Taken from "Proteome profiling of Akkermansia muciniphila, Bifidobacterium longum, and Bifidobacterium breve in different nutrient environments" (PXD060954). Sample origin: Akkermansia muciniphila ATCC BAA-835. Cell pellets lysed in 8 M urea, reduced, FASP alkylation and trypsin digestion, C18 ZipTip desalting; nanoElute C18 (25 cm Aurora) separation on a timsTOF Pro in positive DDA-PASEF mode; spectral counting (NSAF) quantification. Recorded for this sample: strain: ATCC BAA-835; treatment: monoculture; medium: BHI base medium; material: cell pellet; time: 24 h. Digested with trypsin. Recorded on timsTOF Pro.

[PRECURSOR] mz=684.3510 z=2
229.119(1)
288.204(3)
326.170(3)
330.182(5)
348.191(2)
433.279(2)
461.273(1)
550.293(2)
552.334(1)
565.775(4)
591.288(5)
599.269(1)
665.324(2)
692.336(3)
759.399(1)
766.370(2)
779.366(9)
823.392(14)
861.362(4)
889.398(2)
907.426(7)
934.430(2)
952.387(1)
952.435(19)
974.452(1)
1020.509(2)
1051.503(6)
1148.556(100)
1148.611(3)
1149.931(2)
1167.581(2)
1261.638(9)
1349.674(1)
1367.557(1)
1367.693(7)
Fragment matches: {"591.29": "y5", "692.34": "y6 +T", "779.37": "y7 +S", "907.43": "y8 +Q", "1020.51": "y9 +L", "1167.58": "y10 +F", "348.19": "b3 +ISF", "461.27": "b4 +L", "330.18": "b3-18", "759.40": "b7-18", "433.28": "a4", "1367.69": "precursor"}
Proposed sequence: ISFLQSTPDFGR, 0.99
Elemental formula: C62H94N16O19
Error: -0.5 ppm
Cleavages seen: 6 of 11
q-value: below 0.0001
From protein: Fucosyltransferase C-terminal domain-containing protein (Amuc_0760, B2UQ61)